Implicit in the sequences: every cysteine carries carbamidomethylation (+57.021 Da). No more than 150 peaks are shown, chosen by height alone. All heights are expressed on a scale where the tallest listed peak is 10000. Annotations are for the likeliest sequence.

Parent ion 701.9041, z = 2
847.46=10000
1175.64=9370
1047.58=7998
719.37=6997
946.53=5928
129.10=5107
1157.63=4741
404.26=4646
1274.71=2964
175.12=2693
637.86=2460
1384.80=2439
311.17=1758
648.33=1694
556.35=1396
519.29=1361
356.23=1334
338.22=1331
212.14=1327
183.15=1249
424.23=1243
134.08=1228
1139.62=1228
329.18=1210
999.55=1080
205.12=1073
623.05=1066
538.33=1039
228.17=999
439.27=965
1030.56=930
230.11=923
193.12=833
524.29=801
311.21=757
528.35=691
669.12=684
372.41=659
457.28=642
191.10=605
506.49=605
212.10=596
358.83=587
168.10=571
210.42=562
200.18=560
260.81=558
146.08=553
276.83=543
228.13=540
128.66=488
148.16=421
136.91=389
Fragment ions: y1 at 175.12, y3 at 404.26, y4 at 519.29, y5 at 648.33, y6 at 719.37, y7 at 847.46, y7(2+) at 424.23, y8 at 946.53, y9 at 1047.58, y9(2+) at 524.29, y10 at 1175.64, y11 at 1274.71, y11(2+) at 637.86, b2 at 228.17, b3 at 356.23, b4 at 457.28, b5 at 556.35, b9 at 999.55, y9-17 at 1030.56, y10-18 at 1157.63, b3-18 at 338.22, b4-18 at 439.27, b5-18 at 538.33, a2 at 200.18, a5 at 528.35, internal QT-18 at 212.10, internal VQ at 228.13, internal QT at 230.11, internal VQT-18 at 311.17, internal VQT at 329.18
Leading candidate: KVQTVKAEDTKR (near certain)
PTMs: none | Formula: C59H107N19O20 | Precursor error: -0.2 ppm | Share of listed intensity explained: 77% | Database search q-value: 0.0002 | Source protein: Large ribosomal subunit protein eL20 (rpl-18A, O44480) | Organism: Caenorhabditis elegans | Precursor neutral mass: 1401.794 Da | Specificity: one end was not made by the enzyme

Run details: This one is from Caenorhabditis elegans. Sample conditions: strain: syp-4::ha(ie29); gfp::cosa-1(meIs8); genotype: HA-tagged SYP-4, GFP-tagged COSA-1; material: meiotic nuclei from germline; time: young adult (48 hours after L1); medium: peptone-enriched nematode growth medium with E. coli OP50; treatment: bait: anti-HA antibody (SYP-4::HA); extract: anti-HA immunoprecipitation, in-gel digestion. For digestion, chymotrypsin was used.